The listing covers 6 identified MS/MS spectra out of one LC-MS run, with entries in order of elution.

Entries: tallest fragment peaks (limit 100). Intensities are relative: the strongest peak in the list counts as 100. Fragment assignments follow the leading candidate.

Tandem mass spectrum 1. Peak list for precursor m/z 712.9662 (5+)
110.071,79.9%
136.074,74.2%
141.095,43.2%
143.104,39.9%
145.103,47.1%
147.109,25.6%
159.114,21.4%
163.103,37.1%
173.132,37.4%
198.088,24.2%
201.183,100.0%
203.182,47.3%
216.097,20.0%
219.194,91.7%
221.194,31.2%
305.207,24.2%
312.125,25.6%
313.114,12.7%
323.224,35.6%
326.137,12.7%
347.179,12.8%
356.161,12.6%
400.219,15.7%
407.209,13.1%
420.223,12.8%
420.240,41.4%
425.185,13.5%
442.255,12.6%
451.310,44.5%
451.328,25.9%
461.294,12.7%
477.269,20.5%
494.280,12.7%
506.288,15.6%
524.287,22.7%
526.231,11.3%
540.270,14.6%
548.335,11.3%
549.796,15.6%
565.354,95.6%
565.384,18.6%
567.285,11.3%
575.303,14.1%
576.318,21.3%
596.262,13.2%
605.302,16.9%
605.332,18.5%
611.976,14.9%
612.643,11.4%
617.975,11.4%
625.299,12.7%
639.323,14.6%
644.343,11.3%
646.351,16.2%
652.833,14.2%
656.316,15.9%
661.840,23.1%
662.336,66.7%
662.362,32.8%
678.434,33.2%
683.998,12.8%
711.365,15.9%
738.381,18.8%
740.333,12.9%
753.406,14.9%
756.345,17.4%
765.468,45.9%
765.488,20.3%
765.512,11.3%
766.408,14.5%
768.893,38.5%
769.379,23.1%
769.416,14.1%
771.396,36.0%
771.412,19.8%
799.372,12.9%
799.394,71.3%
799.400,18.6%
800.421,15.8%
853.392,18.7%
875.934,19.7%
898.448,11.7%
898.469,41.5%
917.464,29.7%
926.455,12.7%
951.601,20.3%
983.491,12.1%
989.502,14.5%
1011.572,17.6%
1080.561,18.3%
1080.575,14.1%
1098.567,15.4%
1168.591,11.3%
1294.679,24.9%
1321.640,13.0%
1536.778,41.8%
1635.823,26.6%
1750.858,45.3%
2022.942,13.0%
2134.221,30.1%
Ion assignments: 451.310 (y1), 565.354 (y2), 678.434 (y3), 765.468 (y4), 420.240 (b1), 477.269 (b2), 662.336 (b4), 799.400 (b5), 898.469 (b6), 1011.572 (b7), 506.288 (b7++), 1098.567 (b8), 549.796 (b8++), 661.840 (b10++), 711.365 (b11++), 1536.778 (b12), 768.893 (b12++), 1635.823 (b13), 1750.858 (b14), 875.934 (b14++), 926.455 (b15++), 617.975 (b15+++), 983.491 (b16++), 548.335 (y2-NH3), 644.343 (b4-H2O), 1080.575 (b8-H2O), 1168.591 (b9-NH3), 652.833 (b10-H2O++), 917.464 (b15-H2O++), 110.071 (imm. H)
ID: [+304.2054]-DGQGHVLSSHVDVDTNTQAENTSVSINK[+304.2054] (0.99)
Precursor error: -0.5 ppm
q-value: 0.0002
Precursor neutral mass: 3559.795 Da
Residues the ladder does not order: Q3-G4, S9-H10, T17-V24

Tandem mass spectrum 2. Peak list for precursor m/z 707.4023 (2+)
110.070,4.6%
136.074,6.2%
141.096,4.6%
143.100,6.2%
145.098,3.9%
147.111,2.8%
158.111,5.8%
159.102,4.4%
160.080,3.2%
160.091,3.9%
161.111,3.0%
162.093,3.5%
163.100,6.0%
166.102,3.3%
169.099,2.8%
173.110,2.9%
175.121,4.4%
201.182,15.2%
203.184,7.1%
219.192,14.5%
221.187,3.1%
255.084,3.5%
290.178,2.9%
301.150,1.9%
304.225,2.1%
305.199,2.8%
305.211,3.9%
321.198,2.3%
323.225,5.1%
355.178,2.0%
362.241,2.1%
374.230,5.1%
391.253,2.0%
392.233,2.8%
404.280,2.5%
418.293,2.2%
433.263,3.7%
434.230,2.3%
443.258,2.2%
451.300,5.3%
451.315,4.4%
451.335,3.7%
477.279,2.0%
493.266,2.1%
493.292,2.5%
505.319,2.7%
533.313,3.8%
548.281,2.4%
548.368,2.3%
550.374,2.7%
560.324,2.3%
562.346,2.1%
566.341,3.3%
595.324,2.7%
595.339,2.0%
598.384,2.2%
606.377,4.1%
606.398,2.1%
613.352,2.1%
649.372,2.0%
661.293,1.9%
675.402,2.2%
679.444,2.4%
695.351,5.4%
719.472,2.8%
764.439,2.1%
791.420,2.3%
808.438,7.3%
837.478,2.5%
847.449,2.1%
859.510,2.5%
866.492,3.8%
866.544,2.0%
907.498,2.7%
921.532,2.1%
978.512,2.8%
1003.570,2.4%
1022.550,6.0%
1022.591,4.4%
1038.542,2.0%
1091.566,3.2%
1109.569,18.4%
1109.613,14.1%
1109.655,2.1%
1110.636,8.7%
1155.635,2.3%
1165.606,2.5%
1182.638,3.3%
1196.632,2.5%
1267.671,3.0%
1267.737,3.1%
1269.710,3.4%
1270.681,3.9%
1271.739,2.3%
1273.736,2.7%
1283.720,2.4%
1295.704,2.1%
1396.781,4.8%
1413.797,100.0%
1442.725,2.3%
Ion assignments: 175.121 (y1), 548.281 (y5), 695.351 (y6), 808.438 (y7), 921.532 (y8), 1022.550 (y9), 493.292 (b2), 606.377 (b3), 719.472 (b4), 866.544 (b5), 791.420 (y7-NH3)
ID: [+304.2054]-STILFQASSR (0.90)
Precursor error: -2.1 ppm
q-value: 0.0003
Precursor neutral mass: 1412.790 Da
Residues the ladder does not order: Q6-S9

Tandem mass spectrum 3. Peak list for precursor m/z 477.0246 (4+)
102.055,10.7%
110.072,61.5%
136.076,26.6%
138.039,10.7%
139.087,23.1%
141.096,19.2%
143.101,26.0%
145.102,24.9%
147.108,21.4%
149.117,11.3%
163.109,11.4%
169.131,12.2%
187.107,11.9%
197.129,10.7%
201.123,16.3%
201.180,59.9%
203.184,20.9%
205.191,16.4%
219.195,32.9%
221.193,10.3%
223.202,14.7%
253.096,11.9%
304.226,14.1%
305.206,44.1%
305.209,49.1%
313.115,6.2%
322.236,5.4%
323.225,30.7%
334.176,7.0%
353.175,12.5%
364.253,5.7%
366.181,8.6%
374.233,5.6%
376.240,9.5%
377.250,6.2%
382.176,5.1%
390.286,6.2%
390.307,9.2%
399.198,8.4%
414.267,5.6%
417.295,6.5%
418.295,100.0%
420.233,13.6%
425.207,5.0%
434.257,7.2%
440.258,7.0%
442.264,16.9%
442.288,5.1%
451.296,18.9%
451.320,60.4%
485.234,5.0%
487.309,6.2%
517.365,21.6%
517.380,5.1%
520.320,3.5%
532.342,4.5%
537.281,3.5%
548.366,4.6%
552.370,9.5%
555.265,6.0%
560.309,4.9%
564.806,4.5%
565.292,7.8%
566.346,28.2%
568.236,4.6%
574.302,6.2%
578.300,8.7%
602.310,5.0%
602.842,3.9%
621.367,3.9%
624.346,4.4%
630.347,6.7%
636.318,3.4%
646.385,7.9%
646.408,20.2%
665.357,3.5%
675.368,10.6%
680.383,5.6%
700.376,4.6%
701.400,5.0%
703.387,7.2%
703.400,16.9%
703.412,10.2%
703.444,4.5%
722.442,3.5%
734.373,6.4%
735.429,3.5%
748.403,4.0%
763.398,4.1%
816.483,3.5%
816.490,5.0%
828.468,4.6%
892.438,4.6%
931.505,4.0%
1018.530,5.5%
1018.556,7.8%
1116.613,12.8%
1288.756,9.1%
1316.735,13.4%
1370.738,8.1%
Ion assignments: 451.320 (y1), 566.346 (y2), 703.400 (y3), 816.490 (y4), 931.505 (y5), 1018.556 (y6), 630.347 (y8++), 418.295 (b1), 517.365 (b2), 646.408 (b3), 564.806 (y7-H2O++), 565.292 (y7-NH3++), 1370.738 (y9-H2O), 390.307 (a1), 102.055 (imm. E), 110.072 (imm. H)
ID: [+304.2054]-IVELQSDIHDK[+304.2054] (0.99)
Precursor error: -7.1 ppm
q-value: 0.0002
Precursor neutral mass: 1904.069 Da
Residues the ladder does not order: L4-Q5

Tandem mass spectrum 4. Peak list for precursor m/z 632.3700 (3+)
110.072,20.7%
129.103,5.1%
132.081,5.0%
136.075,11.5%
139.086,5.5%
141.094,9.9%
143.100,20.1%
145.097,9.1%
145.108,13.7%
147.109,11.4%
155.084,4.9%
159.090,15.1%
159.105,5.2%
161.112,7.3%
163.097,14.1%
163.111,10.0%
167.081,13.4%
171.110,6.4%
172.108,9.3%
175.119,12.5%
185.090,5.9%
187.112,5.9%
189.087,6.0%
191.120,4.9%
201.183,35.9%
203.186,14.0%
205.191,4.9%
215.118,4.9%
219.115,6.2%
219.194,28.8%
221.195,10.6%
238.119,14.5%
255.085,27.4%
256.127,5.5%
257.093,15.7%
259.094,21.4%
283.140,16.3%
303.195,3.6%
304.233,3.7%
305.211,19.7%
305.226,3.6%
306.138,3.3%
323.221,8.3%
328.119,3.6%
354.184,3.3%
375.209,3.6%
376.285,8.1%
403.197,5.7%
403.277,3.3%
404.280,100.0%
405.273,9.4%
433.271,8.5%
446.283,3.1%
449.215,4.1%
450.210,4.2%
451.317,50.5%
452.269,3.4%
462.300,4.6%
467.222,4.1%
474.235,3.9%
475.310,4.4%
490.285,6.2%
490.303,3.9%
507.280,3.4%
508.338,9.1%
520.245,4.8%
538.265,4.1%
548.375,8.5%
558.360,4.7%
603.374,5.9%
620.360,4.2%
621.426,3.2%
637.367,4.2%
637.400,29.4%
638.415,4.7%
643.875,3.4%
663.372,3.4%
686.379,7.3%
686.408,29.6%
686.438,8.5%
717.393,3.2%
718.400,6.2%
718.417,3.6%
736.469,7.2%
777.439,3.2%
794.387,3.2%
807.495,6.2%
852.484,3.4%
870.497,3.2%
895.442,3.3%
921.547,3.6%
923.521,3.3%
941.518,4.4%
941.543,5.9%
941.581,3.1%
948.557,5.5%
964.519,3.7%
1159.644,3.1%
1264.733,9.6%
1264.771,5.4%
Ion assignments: 451.317 (y1), 637.400 (y2), 736.469 (y3), 807.495 (y4), 404.280 (b1), 558.360 (b3), 686.408 (b4), 870.497 (b6), 941.543 (b7), 1159.644 (b9), 620.360 (y2-NH3), 852.484 (b6-H2O), 923.521 (b7-H2O), 376.285 (a1), 238.119 (internal PSA-H2O), 256.127 (internal PSA), 283.140 (internal PGQ), 403.197 (internal PSAF), 467.222 (internal PGQPS), 474.235 (internal PSAFA), 538.265 (internal PGQPSA), 159.090 (imm. W), 305.211 (tag ion)
ID: [+304.2054]-VPGQPSAFAVWK[+304.2054] (0.99)
Precursor error: -2.3 ppm
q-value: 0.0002
Precursor neutral mass: 1894.088 Da
Residues the ladder does not order: P2-G3, P5-S6

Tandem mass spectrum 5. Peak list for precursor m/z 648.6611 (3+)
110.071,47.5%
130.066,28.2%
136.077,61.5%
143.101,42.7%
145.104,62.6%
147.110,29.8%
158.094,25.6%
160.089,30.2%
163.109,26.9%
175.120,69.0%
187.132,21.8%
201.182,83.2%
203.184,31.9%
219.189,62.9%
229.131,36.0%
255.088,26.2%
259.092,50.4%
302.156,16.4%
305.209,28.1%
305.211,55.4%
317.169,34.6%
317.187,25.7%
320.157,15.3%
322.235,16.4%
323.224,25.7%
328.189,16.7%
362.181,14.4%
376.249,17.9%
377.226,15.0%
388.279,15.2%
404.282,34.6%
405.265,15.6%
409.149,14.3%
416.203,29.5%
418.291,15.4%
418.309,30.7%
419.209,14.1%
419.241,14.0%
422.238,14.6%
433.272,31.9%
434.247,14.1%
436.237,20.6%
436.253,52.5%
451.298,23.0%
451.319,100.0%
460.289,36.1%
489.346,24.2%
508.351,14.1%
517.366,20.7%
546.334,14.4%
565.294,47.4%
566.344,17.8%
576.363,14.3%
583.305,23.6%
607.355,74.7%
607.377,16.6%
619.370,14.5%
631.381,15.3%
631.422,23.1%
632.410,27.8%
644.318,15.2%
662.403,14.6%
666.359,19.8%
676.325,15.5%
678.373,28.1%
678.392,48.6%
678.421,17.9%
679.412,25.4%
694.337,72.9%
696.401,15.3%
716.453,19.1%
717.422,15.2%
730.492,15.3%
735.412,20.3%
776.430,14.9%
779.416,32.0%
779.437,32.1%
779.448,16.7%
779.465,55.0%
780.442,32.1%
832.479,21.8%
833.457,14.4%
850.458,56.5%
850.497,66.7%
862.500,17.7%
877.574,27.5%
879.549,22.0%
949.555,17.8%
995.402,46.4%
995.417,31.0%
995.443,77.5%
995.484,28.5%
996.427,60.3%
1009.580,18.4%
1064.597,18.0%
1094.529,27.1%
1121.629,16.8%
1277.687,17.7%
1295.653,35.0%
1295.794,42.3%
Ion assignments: 175.120 (y1), 460.289 (y4), 607.355 (y5), 678.392 (y6), 779.437 (y7), 949.555 (y9), 436.253 (b1), 565.294 (b2), 694.337 (b3), 995.417 (b6), 158.094 (y1-NH3), 229.131 (y2-NH3), 832.479 (y8-H2O), 833.457 (y8-NH3), 676.325 (b3-H2O), 305.211 (tag ion), 780.442 (y7 iso1)
ID: [+304.2054]-MEEEGDVATAFTLAR (0.99)
Precursor error: +0.1 ppm
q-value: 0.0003
Precursor neutral mass: 1942.961 Da
Residues the ladder does not order: E4-D6, V7-A8, T12-A14

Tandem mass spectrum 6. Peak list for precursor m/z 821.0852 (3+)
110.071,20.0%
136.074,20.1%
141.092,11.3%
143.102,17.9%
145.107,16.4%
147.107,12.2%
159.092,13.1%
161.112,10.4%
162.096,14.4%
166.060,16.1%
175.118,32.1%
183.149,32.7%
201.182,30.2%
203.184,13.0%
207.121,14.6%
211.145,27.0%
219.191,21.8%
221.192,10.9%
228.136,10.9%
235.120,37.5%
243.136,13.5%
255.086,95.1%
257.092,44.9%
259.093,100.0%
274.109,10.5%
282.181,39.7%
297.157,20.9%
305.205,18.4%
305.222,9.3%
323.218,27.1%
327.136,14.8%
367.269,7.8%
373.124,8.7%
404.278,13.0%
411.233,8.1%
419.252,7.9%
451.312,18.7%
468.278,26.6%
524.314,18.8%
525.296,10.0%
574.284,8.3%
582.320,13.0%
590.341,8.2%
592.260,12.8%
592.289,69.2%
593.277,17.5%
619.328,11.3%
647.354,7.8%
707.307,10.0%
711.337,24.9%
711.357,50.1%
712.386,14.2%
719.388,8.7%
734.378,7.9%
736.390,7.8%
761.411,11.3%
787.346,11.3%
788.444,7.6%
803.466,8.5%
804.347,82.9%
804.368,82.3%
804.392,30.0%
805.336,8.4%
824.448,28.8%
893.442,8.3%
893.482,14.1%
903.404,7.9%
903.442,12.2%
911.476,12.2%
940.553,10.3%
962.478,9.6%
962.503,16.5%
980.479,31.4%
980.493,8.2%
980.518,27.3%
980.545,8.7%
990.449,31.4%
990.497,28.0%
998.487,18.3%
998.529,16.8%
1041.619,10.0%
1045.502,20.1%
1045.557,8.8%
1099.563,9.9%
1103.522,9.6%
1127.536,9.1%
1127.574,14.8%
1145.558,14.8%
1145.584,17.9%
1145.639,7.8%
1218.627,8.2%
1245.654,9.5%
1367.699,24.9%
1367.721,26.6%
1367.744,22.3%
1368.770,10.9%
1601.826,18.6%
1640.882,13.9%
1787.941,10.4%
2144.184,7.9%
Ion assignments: 175.118 (y1), 592.289 (y5), 707.307 (y6), 804.368 (y7), 903.442 (y8), 990.449 (y9), 468.278 (b1), 525.296 (b2), 582.320 (b3), 711.357 (b4), 824.448 (b5), 911.476 (b6), 998.529 (b7), 1145.584 (b8), 574.284 (y5-H2O), 787.346 (y7-NH3), 893.482 (b6-H2O), 980.493 (b7-H2O), 1127.574 (b8-H2O), 136.074 (imm. Y), 159.092 (imm. W)
ID: [+304.2054]-YGGELSSFVNLSVPDGSSWR (0.99)
Precursor error: +4.5 ppm
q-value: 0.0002
Precursor neutral mass: 2460.234 Da
Residues the ladder does not order: V9-L11, G16-W19

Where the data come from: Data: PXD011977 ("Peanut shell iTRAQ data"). Sample: Arachis hypogaea. Conditions of this sample: run type: fraction series; material: shell; extract: high-pH reversed-phase peptide fraction; itraq channels: mixed treatment conditions. Digestion enzyme: trypsin. The instrument used was TripleTOF 5600.